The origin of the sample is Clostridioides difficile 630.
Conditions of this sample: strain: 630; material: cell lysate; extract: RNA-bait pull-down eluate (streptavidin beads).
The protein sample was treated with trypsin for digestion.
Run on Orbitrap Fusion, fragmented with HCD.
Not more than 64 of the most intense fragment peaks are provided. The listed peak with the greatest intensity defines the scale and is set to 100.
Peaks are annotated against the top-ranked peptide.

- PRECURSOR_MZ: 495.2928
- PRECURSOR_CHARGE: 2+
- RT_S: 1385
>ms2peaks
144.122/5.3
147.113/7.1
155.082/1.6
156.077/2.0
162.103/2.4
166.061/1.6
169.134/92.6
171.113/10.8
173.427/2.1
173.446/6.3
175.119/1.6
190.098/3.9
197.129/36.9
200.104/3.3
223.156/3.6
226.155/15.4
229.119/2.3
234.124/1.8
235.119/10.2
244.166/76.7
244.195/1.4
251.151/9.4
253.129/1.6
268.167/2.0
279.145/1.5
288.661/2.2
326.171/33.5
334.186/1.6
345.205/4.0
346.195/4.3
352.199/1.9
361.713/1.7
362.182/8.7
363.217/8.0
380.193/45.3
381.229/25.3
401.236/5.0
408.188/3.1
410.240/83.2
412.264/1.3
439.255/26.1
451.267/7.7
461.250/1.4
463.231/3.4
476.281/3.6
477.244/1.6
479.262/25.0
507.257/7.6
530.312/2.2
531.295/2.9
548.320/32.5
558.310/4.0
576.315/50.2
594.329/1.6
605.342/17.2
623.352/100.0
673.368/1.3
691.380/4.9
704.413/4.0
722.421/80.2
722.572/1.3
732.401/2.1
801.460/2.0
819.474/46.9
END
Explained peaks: y1+ +K = 147.113, y2+ +P = 244.166, y3+ +H = 381.229, y5+ +EI = 623.352, y6+ +V = 722.421, y6++ = 361.713, y7+ +P = 819.474, y7++ = 410.240, b2+ +GI = 171.113, b3+ +P = 268.167, y2-H2O+ = 226.155, y3-H2O+ = 363.217, y5-H2O+ = 605.342, y6-H2O+ = 704.413, y7-H2O+ = 801.460, y7-H2O++ = 401.236, PV-CO internal = 169.134, PV internal = 197.129, IH-CO internal = 223.156, VE internal = 229.119, HP internal = 235.119, IH internal = 251.151, PVE internal = 326.171, EIH-H2O internal = 362.182, EIH internal = 380.193, IPVE internal = 439.255, EIHP internal = 477.244, VEIH internal = 479.262, PVEIH internal = 576.315, PVEIHP internal = 673.368
First choice: GIPVEIHPK (0.99)
Modifications: none | Calculated mass: 988.5706 Da | Intensity explained: 86% | Protein's organism: Clostridioides difficile | Neutral mass: 988.571 Da